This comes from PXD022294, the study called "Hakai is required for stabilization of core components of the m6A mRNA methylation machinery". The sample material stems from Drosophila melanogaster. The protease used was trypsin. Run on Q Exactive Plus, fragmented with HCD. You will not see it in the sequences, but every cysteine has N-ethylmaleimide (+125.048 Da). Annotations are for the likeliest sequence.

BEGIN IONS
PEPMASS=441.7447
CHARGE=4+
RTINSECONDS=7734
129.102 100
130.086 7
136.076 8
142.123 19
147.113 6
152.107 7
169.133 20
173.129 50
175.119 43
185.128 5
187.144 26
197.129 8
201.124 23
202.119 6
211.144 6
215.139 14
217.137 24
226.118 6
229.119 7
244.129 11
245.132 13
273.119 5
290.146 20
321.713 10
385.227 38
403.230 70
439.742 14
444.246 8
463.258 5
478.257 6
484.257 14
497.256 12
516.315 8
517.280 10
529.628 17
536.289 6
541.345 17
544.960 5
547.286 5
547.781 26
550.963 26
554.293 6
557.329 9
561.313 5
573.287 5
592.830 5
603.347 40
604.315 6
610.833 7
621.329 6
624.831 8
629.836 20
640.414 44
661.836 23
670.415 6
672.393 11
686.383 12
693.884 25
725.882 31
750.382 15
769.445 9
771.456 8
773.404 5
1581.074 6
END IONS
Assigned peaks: {"175.119": "y1+", "290.146": "y2+", "403.230": "y3+", "202.119": "y3++", "516.315": "y4+", "603.347": "y5+", "750.382": "y6+", "439.742": "y7++", "497.256": "y8++", "547.781": "y9++", "661.836": "y11++", "725.882": "y12++", "484.257": "y12+++", "517.280": "y13+++", "550.963": "y14+++", "215.139": "b2+", "557.329": "b5+", "670.415": "b6+", "771.456": "b7+", "624.831": "b11++", "273.119": "y2-NH3+", "686.383": "y6-CH4SO+", "629.836": "y11-CH4SO++", "693.884": "y12-CH4SO++", "197.129": "b2-H2O+", "187.144": "a2+", "173.129": "TV-CO internal", "201.124": "TV internal", "229.119": "DI internal", "244.129": "KD internal", "444.246": "TVKD internal"}
Shortlist: {"LTVKDITDKM(+15.99)SLLDR": "secure"}
Mods: oxidation on M10; Precursor mass error: -0.1 ppm; Residues whose order the peaks leave open: none